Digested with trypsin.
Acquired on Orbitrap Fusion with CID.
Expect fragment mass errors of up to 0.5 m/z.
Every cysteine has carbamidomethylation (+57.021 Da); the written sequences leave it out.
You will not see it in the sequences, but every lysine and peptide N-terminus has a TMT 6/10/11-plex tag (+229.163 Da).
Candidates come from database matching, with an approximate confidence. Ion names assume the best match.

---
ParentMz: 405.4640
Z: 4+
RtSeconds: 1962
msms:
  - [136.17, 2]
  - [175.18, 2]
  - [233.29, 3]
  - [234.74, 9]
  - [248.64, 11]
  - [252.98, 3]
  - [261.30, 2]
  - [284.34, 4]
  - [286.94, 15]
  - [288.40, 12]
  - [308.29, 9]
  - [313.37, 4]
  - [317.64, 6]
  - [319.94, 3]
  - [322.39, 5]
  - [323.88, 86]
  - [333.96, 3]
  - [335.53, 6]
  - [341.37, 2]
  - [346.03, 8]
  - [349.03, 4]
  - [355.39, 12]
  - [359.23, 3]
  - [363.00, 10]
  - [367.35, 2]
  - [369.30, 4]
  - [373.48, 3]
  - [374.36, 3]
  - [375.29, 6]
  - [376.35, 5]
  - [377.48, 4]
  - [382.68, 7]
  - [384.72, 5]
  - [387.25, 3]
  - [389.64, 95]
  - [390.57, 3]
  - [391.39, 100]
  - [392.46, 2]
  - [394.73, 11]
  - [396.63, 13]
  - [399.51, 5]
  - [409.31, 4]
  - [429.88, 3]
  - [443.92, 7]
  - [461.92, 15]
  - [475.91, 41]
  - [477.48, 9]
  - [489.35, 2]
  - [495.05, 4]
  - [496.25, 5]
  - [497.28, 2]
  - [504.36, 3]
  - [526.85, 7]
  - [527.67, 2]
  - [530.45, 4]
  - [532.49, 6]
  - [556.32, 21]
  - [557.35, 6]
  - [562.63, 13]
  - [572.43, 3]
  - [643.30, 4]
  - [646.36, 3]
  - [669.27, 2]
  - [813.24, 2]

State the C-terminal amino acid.
R, that is, arginine.

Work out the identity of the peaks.
y1 (175.18), y3 (409.31), y4 (556.32), y5 (669.27), y7^2+ (477.48), y8^2+ (526.85), y9^2+ (562.63), b1 (359.23), b2 (496.25), b2^2+ (248.64), b6^2+ (475.91), b7^3+ (355.39), y3-H2O (391.39), Y immonium (136.17), y3-H2O 13C (392.46), b2 13C (497.28), y4 13C (557.35)

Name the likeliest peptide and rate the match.
EHAVM[Oxidation]HLFYAR (confident)

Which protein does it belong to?
Leucine--tRNA ligase, mitochondrial (LARS2, Q15031), residues 562 to 572.

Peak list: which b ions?
b1, b2, b6 and b7.